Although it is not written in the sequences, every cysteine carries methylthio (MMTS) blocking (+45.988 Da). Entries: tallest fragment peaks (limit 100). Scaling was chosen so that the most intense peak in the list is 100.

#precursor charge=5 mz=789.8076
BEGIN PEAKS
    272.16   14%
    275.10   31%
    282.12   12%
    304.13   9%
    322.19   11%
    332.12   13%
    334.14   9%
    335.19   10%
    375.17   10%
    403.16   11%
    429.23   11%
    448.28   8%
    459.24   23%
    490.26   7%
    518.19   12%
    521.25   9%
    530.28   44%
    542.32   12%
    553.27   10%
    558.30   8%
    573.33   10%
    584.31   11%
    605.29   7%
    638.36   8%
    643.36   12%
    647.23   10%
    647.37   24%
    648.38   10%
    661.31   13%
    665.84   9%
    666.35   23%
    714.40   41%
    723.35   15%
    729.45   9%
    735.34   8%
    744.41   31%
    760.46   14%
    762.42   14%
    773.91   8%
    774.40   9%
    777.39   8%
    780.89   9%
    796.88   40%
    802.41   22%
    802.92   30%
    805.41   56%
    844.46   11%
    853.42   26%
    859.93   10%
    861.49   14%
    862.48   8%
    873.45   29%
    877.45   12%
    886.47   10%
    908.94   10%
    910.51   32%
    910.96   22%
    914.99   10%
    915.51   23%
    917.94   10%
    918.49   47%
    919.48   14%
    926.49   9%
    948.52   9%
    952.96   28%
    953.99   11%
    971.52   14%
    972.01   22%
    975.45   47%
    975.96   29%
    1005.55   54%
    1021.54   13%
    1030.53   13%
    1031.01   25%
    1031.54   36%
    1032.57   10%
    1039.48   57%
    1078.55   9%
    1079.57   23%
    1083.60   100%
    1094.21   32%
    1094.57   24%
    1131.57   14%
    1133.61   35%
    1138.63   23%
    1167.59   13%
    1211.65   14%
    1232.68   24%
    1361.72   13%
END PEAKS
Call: LSALSGHPVIWVATHDSIGVGEDGPTHQPIETLAHFR
Assignment confidence: high
Mods: none | Formula: C177H270N50O53 | Error: +1.2 ppm | Cleavages seen: 18 of 36 | Neutral mass: 3944.002 Da
Identified fragments: 322.19 y2; 459.24 y3; 530.28 y4; 643.36 y5; 744.41 y6; 873.45 y7; 1083.60 y9; 1211.65 y10; 773.91 y13++; 802.41 y14++; 859.93 y15++; 952.96 y17++; 1031.01 y19++; 272.16 b3; 666.35 b7; 862.48 b9; 886.47 b17++; 971.52 b19++; 665.84 y11-H2O++; 1078.55 y20-H2O++; 844.46 b9-H2O; 877.45 b17-H2O++; 638.36 a7; 282.12 internal SGH; 802.92 y14++ M+1

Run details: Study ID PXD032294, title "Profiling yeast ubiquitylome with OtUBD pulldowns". The sample originates from Saccharomyces cerevisiae. The sample: material: whole cell lysate, affinity pulldown eluate; medium: YPD; time: mid-exponential phase. Cleaved with trypsin. Spectrometer: Q Exactive.